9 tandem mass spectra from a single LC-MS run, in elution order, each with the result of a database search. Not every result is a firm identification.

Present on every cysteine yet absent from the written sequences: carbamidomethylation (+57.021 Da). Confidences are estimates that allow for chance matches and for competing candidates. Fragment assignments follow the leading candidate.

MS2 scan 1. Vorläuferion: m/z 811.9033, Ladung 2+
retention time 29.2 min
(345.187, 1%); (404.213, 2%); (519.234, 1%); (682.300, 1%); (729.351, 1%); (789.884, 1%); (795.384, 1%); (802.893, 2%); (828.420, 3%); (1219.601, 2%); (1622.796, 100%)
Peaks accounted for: {"345.187": "b3", "404.213": "y4", "519.234": "y5", "682.300": "y6", "729.351": "b7", "795.384": "y7", "802.893": "precursor-H2O^2", "828.420": "b8", "1219.601": "b11", "1622.796": "precursor"}
Best hit: TSRPDTAVIYDAGEK
P(correct): 90%

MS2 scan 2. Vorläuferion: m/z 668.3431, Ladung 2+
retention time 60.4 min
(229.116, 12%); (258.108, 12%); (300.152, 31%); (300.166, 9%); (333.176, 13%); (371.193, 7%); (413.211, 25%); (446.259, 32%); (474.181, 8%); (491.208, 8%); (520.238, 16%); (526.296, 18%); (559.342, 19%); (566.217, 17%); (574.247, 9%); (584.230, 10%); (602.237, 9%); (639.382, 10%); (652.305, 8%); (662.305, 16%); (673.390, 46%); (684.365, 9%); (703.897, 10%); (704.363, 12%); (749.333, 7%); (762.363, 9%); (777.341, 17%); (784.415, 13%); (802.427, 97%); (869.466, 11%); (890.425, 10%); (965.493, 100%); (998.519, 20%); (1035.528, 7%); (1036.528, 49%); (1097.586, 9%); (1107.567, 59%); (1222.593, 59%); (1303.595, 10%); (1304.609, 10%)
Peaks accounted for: {"229.116": "b2", "258.108": "internal DAA", "300.152": "b3", "333.176": "y3", "371.193": "b4", "446.259": "y4", "520.238": "internal YENL", "559.342": "y5", "673.390": "y6", "777.341": "b7", "784.415": "y7-H2O", "802.427": "y7", "890.425": "b8", "965.493": "y8", "1036.528": "y9", "1107.567": "y10", "1222.593": "y11"}
Best hit: IDAAYENLLEGK
P(correct): 99%

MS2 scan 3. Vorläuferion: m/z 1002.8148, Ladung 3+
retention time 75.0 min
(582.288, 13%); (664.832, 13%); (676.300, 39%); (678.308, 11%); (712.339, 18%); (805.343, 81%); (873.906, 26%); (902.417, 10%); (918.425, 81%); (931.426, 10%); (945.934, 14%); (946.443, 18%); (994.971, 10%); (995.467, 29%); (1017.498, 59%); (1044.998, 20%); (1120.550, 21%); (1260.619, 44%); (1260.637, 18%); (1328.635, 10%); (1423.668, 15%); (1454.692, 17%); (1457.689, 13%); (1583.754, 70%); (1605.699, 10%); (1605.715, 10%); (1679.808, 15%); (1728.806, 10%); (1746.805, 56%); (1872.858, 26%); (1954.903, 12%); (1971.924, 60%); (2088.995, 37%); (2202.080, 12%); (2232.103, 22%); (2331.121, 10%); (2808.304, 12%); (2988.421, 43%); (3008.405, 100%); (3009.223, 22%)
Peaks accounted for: {"582.288": "internal PLDQQ", "676.300": "y6", "712.339": "y13^2", "805.343": "y7", "873.906": "b15^2", "902.417": "b16^2", "918.425": "y8", "931.426": "b8", "945.934": "b17^2", "946.443": "b17^2 13C", "995.467": "b18^2", "1017.498": "y9", "1044.998": "b19^2", "1260.619": "y12", "1423.668": "y13", "1583.754": "b14", "1679.808": "y15", "1728.806": "b15-H2O", "1746.805": "b15", "1872.858": "b17-H2O", "1971.924": "b18-H2O", "2088.995": "b19", "2202.080": "b20", "2331.121": "b21", "2808.304": "y25"}
Best hit: VVTMDTHFAPLDQQYGSVVLEDSQGNR
P(correct): 90%

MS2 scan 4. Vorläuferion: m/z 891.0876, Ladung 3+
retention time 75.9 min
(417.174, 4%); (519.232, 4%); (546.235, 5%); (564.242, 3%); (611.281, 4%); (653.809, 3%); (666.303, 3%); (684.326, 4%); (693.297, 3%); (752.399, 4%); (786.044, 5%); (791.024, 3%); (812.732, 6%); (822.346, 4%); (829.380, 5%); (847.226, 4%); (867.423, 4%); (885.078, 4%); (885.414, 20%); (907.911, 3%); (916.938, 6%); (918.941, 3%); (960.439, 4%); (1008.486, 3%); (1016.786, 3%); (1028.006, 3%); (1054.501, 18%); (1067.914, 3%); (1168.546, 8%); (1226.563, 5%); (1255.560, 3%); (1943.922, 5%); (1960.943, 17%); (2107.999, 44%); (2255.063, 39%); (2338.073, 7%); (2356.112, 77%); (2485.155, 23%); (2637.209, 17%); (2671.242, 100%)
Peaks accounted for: {"417.174": "b3", "546.235": "b4-H2O", "564.242": "b4", "684.326": "y12^2", "693.297": "b5-H2O", "752.399": "y6", "786.044": "y20^3", "822.346": "b6-NH3", "867.423": "y7", "885.078": "precursor-H2O^3", "885.414": "precursor-NH3^3", "916.938": "y16^2", "960.439": "b16^2", "1054.501": "y18^2", "1943.922": "y17-NH3", "1960.943": "y17", "2107.999": "y18", "2255.063": "y19", "2338.073": "y20-H2O", "2356.112": "y20", "2485.155": "y21", "2671.242": "precursor"}
Best hit: WETFFQSLQHISNADDTDFNKK
P(correct): 90%

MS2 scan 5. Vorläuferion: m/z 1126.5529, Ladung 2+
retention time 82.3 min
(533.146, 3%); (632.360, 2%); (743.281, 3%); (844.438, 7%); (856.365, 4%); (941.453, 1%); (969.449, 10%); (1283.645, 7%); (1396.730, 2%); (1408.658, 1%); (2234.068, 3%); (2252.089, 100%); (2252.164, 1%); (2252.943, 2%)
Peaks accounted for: {"533.146": "b4", "632.360": "y6", "743.281": "b6", "856.365": "b7", "941.453": "y9-NH3", "969.449": "b8", "1408.658": "b12"}
Best hit: CPDCPILLPLNDPNGLESVK picked at isotope +1
P(correct): 90%

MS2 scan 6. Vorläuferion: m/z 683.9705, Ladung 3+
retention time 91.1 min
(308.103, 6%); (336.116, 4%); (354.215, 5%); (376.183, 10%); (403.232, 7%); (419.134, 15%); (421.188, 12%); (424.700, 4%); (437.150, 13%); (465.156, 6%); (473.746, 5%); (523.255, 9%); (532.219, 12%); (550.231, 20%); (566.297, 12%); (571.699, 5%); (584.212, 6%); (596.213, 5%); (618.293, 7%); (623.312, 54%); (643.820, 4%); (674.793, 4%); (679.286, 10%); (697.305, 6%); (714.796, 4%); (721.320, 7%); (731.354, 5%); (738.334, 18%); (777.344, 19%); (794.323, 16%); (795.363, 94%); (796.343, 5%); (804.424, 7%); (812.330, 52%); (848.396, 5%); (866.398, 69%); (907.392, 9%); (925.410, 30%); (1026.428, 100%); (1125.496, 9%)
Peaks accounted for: {"308.103": "internal CF", "336.116": "internal DGY", "376.183": "internal LFD", "403.232": "y3", "419.134": "b3-H2O", "421.188": "internal CFL", "424.700": "y8-H2O^2", "437.150": "b3", "523.255": "internal FLFD", "532.219": "b4-H2O", "550.231": "b4", "566.297": "y4", "623.312": "y5", "679.286": "b5-H2O", "697.305": "b5", "721.320": "y6-NH3", "738.334": "y6", "777.344": "y7-H2O", "794.323": "b6-H2O", "795.363": "y7", "812.330": "b6", "848.396": "y8-H2O", "866.398": "y8", "907.392": "b7-H2O", "925.410": "b7", "1026.428": "y9", "1125.496": "y10"}
Best hit: ECFLFDLVCAGDGYEVR
P(correct): 99%

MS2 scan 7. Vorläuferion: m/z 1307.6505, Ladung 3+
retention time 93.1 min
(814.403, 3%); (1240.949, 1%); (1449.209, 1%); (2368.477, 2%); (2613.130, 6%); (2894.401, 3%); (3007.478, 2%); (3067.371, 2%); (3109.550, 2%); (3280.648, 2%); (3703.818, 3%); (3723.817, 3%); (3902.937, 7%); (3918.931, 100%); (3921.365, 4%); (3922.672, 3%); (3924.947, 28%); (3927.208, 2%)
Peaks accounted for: {"814.403": "b8", "1240.949": "y33^3", "3703.818": "y33-NH3"}
Best hit: TVQQGQTATIECNIDVGILSNYLAWYQQKPGEAPK
P(correct): 60%
Next best: something unlisted, probability 40%

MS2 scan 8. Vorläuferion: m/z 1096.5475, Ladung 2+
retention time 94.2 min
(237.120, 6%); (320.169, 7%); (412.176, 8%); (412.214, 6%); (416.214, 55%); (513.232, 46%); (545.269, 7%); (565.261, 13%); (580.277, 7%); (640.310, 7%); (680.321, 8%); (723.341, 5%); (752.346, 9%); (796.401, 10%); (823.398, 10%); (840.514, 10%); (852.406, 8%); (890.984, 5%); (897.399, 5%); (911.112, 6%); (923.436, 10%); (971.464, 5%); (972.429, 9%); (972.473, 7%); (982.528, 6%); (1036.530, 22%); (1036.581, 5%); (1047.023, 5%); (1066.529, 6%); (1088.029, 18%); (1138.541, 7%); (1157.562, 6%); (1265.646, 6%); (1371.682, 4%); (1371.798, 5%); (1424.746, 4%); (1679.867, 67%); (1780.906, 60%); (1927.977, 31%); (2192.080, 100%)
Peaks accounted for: {"237.120": "a2", "416.214": "y4", "513.232": "b4", "545.269": "internal PGGVFS", "680.321": "y6", "823.398": "b8", "852.406": "y8", "923.436": "y9", "1036.530": "y10", "1088.029": "precursor-NH3^2", "1138.541": "b11-H2O", "1679.867": "y17", "1780.906": "y18", "1927.977": "y19", "2192.080": "precursor"}
Best hit: TYFTPGGVFSVLATATYPDGK
P(correct): 90%

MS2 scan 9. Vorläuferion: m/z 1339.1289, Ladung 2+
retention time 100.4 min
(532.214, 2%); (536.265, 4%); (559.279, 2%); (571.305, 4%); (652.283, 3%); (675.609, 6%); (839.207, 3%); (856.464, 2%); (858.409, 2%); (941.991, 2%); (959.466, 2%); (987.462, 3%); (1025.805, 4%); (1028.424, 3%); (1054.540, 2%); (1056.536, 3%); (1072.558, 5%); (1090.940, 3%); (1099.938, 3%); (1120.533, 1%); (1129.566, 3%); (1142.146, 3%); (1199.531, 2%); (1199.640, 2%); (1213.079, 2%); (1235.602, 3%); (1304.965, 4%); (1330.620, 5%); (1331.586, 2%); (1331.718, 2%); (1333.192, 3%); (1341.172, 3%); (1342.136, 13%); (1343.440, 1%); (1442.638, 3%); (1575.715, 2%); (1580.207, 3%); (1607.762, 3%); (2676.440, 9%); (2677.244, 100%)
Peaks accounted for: {"858.409": "b9", "959.466": "b10", "1028.424": "y8", "1054.540": "b11-H2O", "1072.558": "b11", "1235.602": "b12", "1330.620": "precursor-NH3^2", "1442.638": "y12", "2677.244": "precursor"}
Best hit: GASIVDSLDTLYIMGLMEEYEEAK
P(correct): 60%
Next best: something unlisted, probability 40%

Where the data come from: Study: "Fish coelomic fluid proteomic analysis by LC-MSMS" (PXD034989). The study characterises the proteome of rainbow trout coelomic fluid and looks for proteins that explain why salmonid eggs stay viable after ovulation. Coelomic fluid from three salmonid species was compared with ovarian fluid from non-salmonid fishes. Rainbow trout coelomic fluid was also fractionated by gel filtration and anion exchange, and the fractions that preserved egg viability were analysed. Peptides were generated by digestion with trypsin. The mass spectrometer used for acquisition was timsTOF Pro.